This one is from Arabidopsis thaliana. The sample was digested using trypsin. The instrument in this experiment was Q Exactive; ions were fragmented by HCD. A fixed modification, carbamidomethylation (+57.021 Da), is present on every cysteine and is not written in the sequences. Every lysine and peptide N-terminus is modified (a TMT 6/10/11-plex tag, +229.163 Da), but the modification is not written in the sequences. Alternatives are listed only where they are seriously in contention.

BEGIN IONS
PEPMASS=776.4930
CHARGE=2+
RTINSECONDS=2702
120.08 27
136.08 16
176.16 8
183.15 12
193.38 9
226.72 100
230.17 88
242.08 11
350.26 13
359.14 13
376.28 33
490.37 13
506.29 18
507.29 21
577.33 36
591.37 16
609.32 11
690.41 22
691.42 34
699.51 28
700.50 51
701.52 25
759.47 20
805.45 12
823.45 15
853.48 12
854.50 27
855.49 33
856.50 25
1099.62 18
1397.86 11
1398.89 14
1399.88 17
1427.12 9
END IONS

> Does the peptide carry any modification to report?
No.

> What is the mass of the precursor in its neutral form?
1550.971 Da; that is (m/z − 1.00728) times 2.

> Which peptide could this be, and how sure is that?
1. FEAIYPLLK (high, 99%)

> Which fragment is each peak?
120.08: imm F, 136.08: imm Y, 230.17: intact tag, 350.26: y(4)²⁺, 376.28: y(1), 506.29: b(2), 577.33: b(3), 690.41: b(4), 699.51: y(4), 853.48: b(5)

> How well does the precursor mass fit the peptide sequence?
Against the calculated m/z of 776.4812, the error is +15.2 ppm.